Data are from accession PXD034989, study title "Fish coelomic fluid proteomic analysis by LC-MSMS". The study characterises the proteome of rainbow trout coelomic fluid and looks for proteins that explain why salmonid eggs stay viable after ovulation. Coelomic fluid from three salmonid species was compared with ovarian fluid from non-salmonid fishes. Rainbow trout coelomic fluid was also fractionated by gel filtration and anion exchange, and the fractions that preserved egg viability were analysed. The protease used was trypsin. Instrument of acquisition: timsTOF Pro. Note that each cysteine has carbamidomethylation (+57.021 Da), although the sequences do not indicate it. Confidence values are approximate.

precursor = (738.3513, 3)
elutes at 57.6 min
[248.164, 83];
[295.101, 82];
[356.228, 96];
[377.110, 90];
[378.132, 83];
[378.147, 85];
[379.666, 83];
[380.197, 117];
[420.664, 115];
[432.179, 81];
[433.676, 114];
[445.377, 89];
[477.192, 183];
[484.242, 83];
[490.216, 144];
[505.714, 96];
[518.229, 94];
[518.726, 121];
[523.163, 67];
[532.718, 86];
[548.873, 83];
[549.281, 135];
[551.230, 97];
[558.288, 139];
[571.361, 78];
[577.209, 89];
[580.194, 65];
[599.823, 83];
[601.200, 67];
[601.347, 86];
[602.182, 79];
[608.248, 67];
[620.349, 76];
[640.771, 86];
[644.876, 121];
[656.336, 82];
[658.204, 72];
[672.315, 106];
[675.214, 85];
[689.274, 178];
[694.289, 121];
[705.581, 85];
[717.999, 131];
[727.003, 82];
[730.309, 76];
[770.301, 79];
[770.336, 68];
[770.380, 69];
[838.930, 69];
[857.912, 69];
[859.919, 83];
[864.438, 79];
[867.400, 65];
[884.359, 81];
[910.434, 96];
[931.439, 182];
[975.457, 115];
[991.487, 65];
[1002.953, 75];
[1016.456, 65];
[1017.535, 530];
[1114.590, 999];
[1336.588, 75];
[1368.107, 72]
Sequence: FTM(+15.99)M(+15.99)NNLNTPPNSVVCLTK, probability 90%
Elemental formula: C93H153N25O31S3 | Theoretical neutral mass: 2212.0326 Da | Error: -0.3 ppm | Explained intensity: 29% | Backbone bonds with an ion: 5 of 18 | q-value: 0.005 | Observed mass: 2212.032 Da | Order taken from the database: F1-L7, N8-T9, P11-V14, V15-L17, T18-K19
Ions assigned: y2+ at 248.164, b3-H2O+ at 378.147, int. M(+15.99)M(+15.99)NN at 523.163, y10-NH3++ at 549.281, y5+ at 620.349, y12-H2O++ at 656.336, b7+ at 884.359, y9+ at 1017.535, y10+ at 1114.590